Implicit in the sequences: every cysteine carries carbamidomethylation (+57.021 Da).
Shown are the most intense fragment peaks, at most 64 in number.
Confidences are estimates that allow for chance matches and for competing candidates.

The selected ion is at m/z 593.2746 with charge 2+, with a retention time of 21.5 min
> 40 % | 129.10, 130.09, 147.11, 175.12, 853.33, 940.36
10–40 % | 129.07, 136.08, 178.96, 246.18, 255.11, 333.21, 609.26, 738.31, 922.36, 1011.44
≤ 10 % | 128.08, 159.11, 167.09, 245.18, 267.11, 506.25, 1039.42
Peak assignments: 129.10 (y1-H2O) | 130.09 (y1-NH3) | 147.11 (y1) | 246.18 (y2) | 922.36 (b7-H2O) | 940.36 (b7) | 1011.44 (y8-H2O) | 1039.42 (b8)
Likeliest peptide: RCFDEMTVK (doubtful) or (carb)-EYQELM(ox)SVK (doubtful)
Different peptides fit this precursor.
Observed mass: 1184.535 Da

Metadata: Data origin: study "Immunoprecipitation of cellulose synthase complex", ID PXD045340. The biological source of the sample is Arabidopsis thaliana. 10-day-old seedlings homogenised in Co-IP buffer; 5 mg protein incubated with GFP-Trap A beads, washed, on-bead trypsin digestion with DTT reduction and iodoacetamide alkylation; LC-MS/MS on Q Exactive; Proteome Discoverer 2.4 search. The sample: material: seedlings; genotype: expressing LTi6b-GFP; treatment: control bait LTi6b-GFP; time: 10 days old; extract: GFP-Trap immunoprecipitation, on-bead trypsin digest. Cleaved with trypsin. Fragment spectra were generated by HCD and measured on Q Exactive.